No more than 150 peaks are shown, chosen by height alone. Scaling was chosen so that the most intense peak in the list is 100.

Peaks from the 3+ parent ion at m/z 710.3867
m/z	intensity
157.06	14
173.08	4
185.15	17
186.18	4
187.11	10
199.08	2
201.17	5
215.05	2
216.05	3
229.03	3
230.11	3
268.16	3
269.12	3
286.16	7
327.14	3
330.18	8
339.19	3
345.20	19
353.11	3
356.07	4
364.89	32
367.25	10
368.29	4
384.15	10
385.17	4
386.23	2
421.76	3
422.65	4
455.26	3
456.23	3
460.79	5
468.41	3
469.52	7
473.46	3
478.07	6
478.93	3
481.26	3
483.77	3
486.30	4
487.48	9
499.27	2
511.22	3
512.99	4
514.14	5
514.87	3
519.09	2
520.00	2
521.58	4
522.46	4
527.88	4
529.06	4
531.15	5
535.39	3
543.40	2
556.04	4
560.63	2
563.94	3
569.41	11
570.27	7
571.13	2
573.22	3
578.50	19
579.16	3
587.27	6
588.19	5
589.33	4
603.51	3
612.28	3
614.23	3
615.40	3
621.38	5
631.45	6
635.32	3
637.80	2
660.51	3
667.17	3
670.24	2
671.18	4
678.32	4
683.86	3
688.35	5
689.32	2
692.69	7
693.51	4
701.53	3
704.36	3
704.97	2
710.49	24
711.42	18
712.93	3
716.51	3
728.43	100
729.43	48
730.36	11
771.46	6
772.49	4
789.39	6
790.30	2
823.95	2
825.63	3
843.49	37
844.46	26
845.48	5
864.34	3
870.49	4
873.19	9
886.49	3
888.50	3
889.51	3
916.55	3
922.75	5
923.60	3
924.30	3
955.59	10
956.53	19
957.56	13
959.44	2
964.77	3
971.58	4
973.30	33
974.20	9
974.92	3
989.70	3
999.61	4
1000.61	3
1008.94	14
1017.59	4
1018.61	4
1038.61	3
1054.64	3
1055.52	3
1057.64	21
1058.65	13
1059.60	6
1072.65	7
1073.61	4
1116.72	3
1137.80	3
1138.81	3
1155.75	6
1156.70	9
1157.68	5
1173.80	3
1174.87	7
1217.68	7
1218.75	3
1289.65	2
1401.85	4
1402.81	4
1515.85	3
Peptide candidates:
#1 IATVTKTNGSVTIDPGTQPTK | 99%
Matched intensity: 49%
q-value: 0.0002
Species: Ruminiclostridium cellulolyticum
Observed mass: 2128.138 Da
Ion assignments: a2+ (157.06), b2+ (185.15), b3-H2O+ (268.16), b3+ (286.16), y3+ (345.20), y7++ (364.89), b4-H2O+ (367.25), y4-H2O+ (455.26), b5+ (486.30), b10++ (487.48), b12-H2O++ (578.50), y6+ (631.45), y7+ (728.43), y7+ iso1 (729.43), y8+ (843.49), y17++ (873.19), b9+ (886.49), b10-H2O+ (955.59), y9+ (956.53), y9+ iso1 (957.56), y19++ (973.30), y20++ (1008.94), y10+ (1057.64), y10+ iso1 (1058.65), b11+ (1072.65), b11+ iso1 (1073.61), y11+ (1156.70), y11+ iso1 (1157.68), b14+ (1401.85), b14+ iso1 (1402.81), y15+ (1515.85)

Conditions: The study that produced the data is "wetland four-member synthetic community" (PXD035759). enzyme=trypsin. The measurements used LTQ Orbitrap Elite as the mass spectrometer and HCD for fragmentation. Fragments were measured at unit resolution, so match them within 0.5 m/z.